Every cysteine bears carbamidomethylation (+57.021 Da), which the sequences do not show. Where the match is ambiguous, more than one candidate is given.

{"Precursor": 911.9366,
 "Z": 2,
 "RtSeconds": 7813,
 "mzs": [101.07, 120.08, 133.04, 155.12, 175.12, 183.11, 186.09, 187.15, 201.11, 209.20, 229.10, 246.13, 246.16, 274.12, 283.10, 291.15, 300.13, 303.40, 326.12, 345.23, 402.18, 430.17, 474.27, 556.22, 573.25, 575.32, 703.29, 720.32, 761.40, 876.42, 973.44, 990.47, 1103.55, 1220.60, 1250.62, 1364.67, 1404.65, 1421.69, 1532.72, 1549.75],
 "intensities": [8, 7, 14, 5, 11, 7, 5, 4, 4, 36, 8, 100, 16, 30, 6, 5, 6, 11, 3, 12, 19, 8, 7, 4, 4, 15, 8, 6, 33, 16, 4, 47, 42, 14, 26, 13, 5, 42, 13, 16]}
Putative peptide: CIQGNFLNDWTEVAR 99%
Chemical formula: C79H119N23O25S; Calculated mass: 1821.8468 Da; Precursor mass error: +6.5 ppm; Intensity explained: 83%; Backbone bonds with an ion: 13 of 14; Protein's organism: Drosophila melanogaster; Measured neutral mass: 1821.859 Da; Order not shown by the fragments: C1-I2
Marked peaks: y1 = 175.12; y2 = 246.16; y3 = 345.23; y4 = 474.27; y5 = 575.32; y6 = 761.40; y7 = 876.42; y8 = 990.47; y9 = 1103.55; y10 = 1250.62; y11 = 1364.67; y12 = 1421.69; y13 = 1549.75; b2 = 274.12; b3 = 402.18; b5 = 573.25; b6 = 720.32; y8-NH3 = 973.44; y12-NH3 = 1404.65; y13-NH3 = 1532.72; b5-NH3 = 556.22; b6-NH3 = 703.29; a1 = 133.04; a2 = 246.13; internal-QG = 186.09; internal-QGN = 300.13; Q immonium = 101.07; F immonium = 120.08

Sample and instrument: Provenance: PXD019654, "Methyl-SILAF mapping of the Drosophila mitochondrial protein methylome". The sample derives from Drosophila melanogaster. Protease: trypsin. The data were collected using HCD fragmentation.